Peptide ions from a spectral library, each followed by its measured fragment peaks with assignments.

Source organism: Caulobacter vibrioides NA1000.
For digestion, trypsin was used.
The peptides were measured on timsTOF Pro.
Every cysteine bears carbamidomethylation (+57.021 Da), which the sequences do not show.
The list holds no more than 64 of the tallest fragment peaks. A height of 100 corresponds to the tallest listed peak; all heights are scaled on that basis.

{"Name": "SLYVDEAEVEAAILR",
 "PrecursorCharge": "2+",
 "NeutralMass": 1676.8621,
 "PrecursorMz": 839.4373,
 "msms": [[235.144,3.9,"internal YV-CO"],[263.137,5.4,"internal YV"],[277.155,4.2,"internal LY"],[288.202,3.3,"y2+"],[315.167,2.6],[319.164,3.4],[364.188,23.0,"b3+"],[378.167,9.1,"internal YVD"],[401.285,7.8,"y3+"],[404.163,3.9],[432.155,7.2],[435.263,3.0,"a4+"],[463.255,9.5,"b4+"],[472.321,6.5,"y4+"],[532.283,2.7],[543.362,9.1,"y5+"],[544.224,2.5],[544.265,3.6],[550.289,3.9,"a5+"],[563.241,3.3],[578.282,3.5,"b5+"],[590.245,3.3],[612.379,4.2],[645.308,3.5],[672.404,37.1,"y6+"],[677.268,2.5],[679.301,5.1],[689.319,3.0,"b6-H2O+"],[707.292,6.1],[707.326,11.7,"b6+"],[744.406,3.4],[758.434,2.5],[759.448,3.9],[761.273,2.9],[771.473,32.2,"y7+"],[778.358,10.5,"b7+"],[830.486,8.6],[900.511,11.7,"y8+"],[901.520,19.3],[907.410,5.8,"b8+"],[925.477,2.9],[944.532,6.3],[944.978,4.3],[946.491,2.5],[971.552,17.7,"y9+"],[986.533,5.0],[1006.472,4.2,"b9+"],[1045.578,6.5],[1054.510,3.8],[1057.588,5.2],[1100.589,10.6,"y10+"],[1110.054,2.8],[1159.623,13.7],[1215.618,15.8,"y11+"],[1258.685,7.8],[1274.673,3.3],[1314.701,4.8,"y12+"],[1359.730,2.9],[1477.759,13.5,"y13+"],[1658.851,8.4],[1665.917,14.7],[1677.803,19.1],[1677.869,11.5,"precursor+"],[1683.915,100.0]]}
Certainty: high, 99%

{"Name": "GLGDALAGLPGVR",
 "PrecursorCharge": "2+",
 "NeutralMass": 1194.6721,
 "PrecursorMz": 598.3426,
 "msms": [[214.126,2.6],[242.155,2.7],[244.089,1.9],[255.142,3.4],[282.143,2.0],[297.151,5.3],[311.171,3.6],[312.147,3.4],[312.157,4.8],[314.184,3.4,"y3-NH3+"],[327.235,1.9],[342.212,2.0],[343.153,6.2],[343.162,2.9,"b4+"],[368.190,3.9],[368.230,3.2],[369.176,5.3],[372.153,2.1],[379.160,2.0],[383.195,3.1],[384.258,2.0],[386.205,10.6,"a5+"],[396.188,3.5,"b5-H2O+"],[397.359,1.9],[410.240,4.8],[411.236,11.9,"y4-NH3+"],[414.195,12.4,"b5+"],[425.241,3.1],[426.242,4.1],[428.207,2.6],[428.262,36.1,"y4+"],[430.264,3.5],[438.232,4.1],[456.247,2.4],[457.242,7.0],[460.276,2.1],[467.225,4.7],[470.264,1.9],[482.261,4.1],[485.237,7.0],[496.286,3.1],[499.286,10.6,"a6+"],[504.289,2.1,"y11-H2O++"],[509.274,5.2,"b6-H2O+"],[527.281,4.9,"b6+"],[541.348,7.9,"y5+"],[553.303,2.8],[570.326,2.7],[610.319,2.7],[628.362,2.5],[637.329,2.7,"b8-H2O+"],[655.348,2.8,"b8+"],[666.390,2.3],[667.382,2.6],[669.406,100.0,"y7+"],[697.384,2.9],[740.419,1.9],[768.437,2.2],[782.490,51.5,"y8+"],[815.422,2.5],[853.525,22.4,"y9+"],[968.555,8.5,"y10+"],[1025.574,24.9,"y11+"],[1177.660,10.7]]}
Certainty: high, 99%

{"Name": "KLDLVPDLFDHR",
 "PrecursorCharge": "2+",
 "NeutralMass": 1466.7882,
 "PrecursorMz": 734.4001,
 "msms": [[278.155,1.3],[312.176,18.2,"y2+"],[328.186,1.7,"internal DLV"],[339.200,4.9,"b3-H2O+"],[357.214,5.2,"b3+"],[413.274,1.3],[438.266,1.8],[442.302,5.9,"a4+"],[443.315,1.0],[453.279,1.5,"b4-NH3+"],[456.287,2.9],[470.294,7.2,"b4+"],[499.753,1.1,"y8++"],[524.343,1.4],[541.369,14.0,"a5+"],[551.353,2.3,"b5-H2O+"],[552.336,1.5,"b5-NH3+"],[569.365,34.5,"b5+"],[574.267,1.6,"y4+"],[588.269,1.1],[670.351,1.3,"y11++"],[687.355,10.2,"y5+"],[725.396,1.4,"precursor-H2O++"],[726.390,2.0],[781.444,4.5,"b7+"],[899.435,53.6,"y7+"],[998.505,5.5,"y8+"],[1111.580,5.5,"y9+"],[1156.620,6.7,"b10+"],[1226.622,6.0,"y10+"],[1432.771,1.5],[1450.793,3.7],[1467.795,100.0,"precursor+"]]}
Certainty: high, 99%

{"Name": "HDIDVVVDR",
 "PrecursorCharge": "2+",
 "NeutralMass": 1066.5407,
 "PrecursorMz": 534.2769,
 "msms": [[220.080,2.0],[229.120,2.2],[253.092,2.6,"b2+"],[254.091,4.7],[258.112,2.4],[274.119,2.2],[290.143,3.7,"y2+"],[323.031,2.3],[324.596,2.7],[334.178,2.5],[348.165,3.8,"b3-H2O+"],[366.183,4.0,"b3+"],[386.207,2.0],[389.216,2.0,"y3+"],[410.122,2.0],[412.229,2.5],[415.211,2.0],[428.704,2.2],[435.181,2.7],[446.268,3.4],[446.292,2.0],[453.584,2.2],[454.711,2.4],[465.199,1.9],[471.168,2.2],[481.204,8.9,"b4+"],[481.237,2.2],[488.289,2.0,"y4+"],[503.717,2.2],[513.276,2.6],[517.310,9.5],[525.278,4.5,"precursor-H2O++"],[526.920,2.3],[536.274,2.2],[536.289,3.5],[542.277,4.1],[578.724,2.3],[587.347,6.3,"y5+"],[587.360,3.4],[605.324,2.9],[608.289,2.4],[611.349,9.3],[613.343,2.4],[622.297,8.1],[630.403,2.6],[638.318,4.6],[664.651,2.1],[667.348,1.9],[680.342,2.6],[691.336,2.1],[702.381,4.4,"y6+"],[716.348,3.6],[769.383,2.0],[770.393,2.2],[815.462,18.8,"y7+"],[856.484,2.3],[884.437,3.1],[893.431,2.1,"b8+"],[914.461,2.0],[919.467,3.0],[930.492,22.3,"y8+"],[933.509,2.2],[956.490,2.0],[1067.547,100.0,"precursor+"]]}
Certainty: high, 99%

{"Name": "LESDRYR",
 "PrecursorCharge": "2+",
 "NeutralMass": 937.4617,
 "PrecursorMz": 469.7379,
 "msms": [[215.138,1.5,"a2+"],[243.133,1.3,"b2+"],[338.181,4.0,"y2+"],[477.255,2.2,"y3-NH3+"],[494.281,4.5,"y3+"],[592.282,2.8,"y4-NH3+"],[601.291,2.7,"b5+"],[609.309,1.2,"y4+"],[618.301,1.1],[636.303,1.8],[654.317,1.9],[668.284,1.3],[679.314,15.9,"y5-NH3+"],[696.341,8.9,"y5+"],[736.364,1.5,"a6+"],[747.332,1.6,"b6-NH3+"],[764.349,3.1,"b6+"],[782.362,4.8],[790.346,2.6],[807.373,1.4,"y6-H2O+"],[808.357,11.1,"y6-NH3+"],[825.383,3.0,"y6+"],[825.388,1.4],[902.429,1.5],[903.428,1.6],[919.448,5.3],[938.469,100.0,"precursor+"],[938.523,4.5]]}
Certainty: high, 99%